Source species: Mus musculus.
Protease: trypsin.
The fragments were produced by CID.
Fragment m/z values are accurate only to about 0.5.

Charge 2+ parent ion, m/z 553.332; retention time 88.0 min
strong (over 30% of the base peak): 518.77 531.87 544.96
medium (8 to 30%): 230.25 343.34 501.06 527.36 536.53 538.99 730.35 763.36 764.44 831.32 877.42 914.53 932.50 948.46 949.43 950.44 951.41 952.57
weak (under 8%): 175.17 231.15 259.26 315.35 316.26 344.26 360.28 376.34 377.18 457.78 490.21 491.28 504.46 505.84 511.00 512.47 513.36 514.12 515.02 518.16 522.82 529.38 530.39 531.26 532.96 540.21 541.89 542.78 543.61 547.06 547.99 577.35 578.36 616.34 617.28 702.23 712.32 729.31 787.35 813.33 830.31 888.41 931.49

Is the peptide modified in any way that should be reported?
Yes, modified as follows: a TMT 6/10/11-plex tag on the N-terminus.

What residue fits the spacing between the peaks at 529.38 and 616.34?
gap=86.96; residue=serine (S); residue mass=87.03

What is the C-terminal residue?
That is arginine (R).

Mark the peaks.
175.17 y1; 377.18 y3; 490.21 y4; 577.35 y5; 763.36 y6; 343.34 b1; 529.38 b2; 616.34 b3; 931.49 b6; 259.26 y2-NH3; 360.28 y3-NH3; 315.35 a1

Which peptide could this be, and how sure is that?
(+229.16)-LWSLTTR (0.99)

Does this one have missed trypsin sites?
No missed cleavages.